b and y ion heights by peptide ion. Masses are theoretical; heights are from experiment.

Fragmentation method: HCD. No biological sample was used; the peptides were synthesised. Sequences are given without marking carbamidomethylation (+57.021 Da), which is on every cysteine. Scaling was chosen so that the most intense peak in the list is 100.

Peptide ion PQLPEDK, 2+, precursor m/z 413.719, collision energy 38
147.113, 24% = y1; 226.119, 100% = b2; 244.621, 4% = y4 2+; 262.140, 62% = y2; 339.203, 19% = b3
391.182, 12% = y3; 436.255, 1% = b4; 488.235, 84% = y4; 601.319, 16% = y5

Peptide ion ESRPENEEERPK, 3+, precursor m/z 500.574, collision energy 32
147.113, 6% = y1; 200.637, 7% = y3 2+; 217.082, 3% = b2; 244.166, 20% = y2; 265.158, 9% = y4 2+
329.680, 9% = y5 2+; 357.164, 4% = b6 2+; 373.183, 12% = b3; 394.201, 9% = y6 2+; 400.267, 23% = y3
421.686, 6% = b7 2+; 451.222, 7% = y7 2+; 470.236, 5% = b4; 529.309, 100% = y4; 564.270, 16% = y9 2+
599.278, 31% = b5; 628.779, 15% = b10 2+; 642.321, 14% = y10 2+; 658.352, 95% = y5; 677.305, 32% = b11 2+
685.837, 39% = y11 2+; 713.321, 44% = b6; 787.394, 27% = y6; 842.364, 22% = b7; 901.437, 11% = y7
971.406, 6% = b8; 1030.480, 2% = y8

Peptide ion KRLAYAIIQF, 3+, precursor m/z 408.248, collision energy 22
166.086, 62% = y1; 285.203, 1% = b2; 294.145, 3% = y2; 316.698, 1% = b5 2+; 352.216, 7% = b6 2+
398.287, 2% = b3; 408.758, 100% = b7 2+; 465.300, 46% = b8 2+; 469.325, 2% = b4; 529.329, 20% = b9 2+
632.388, 5% = b5; 703.425, 16% = b6; 816.509, 57% = b7; 929.593, 8% = b8

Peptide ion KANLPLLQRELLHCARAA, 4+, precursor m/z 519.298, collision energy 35
161.092, 2% = y2; 200.139, 50% = b2; 262.663, 2% = b5 2+; 274.634, 7% = y5 2+; 314.182, 3% = b3
317.193, 3% = y3; 343.164, 47% = y6 2+; 388.230, 23% = y4; 399.706, 5% = y7 2+; 427.266, 13% = b4
456.248, 3% = y8 2+; 479.930, 2% = y12 3+; 509.644, 5% = b13 3+; 517.624, 3% = y13 3+; 524.319, 3% = b5
548.261, 73% = y5; 549.975, 100% = y14 3+; 582.348, 10% = b10 2+; 587.670, 15% = y15 3+; 598.819, 3% = y10 2+
625.684, 10% = y16 3+; 637.403, 5% = b6; 638.890, 17% = b11 2+; 649.363, 22% = y17 3+; 662.849, 10% = y11 2+
685.320, 18% = y6; 695.432, 20% = b12 2+; 719.391, 20% = y12 2+; 763.962, 2% = b13 2+; 775.933, 15% = y13 2+
798.404, 3% = y7; 824.459, 95% = y14 2+; 881.001, 7% = y15 2+

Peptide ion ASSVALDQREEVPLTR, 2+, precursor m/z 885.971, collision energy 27
175.119, 12% = y1; 486.303, 12% = y4; 564.312, 100% = y9 2+; 585.372, 12% = y5; 1186.570, 12% = b11
1285.638, 18% = b12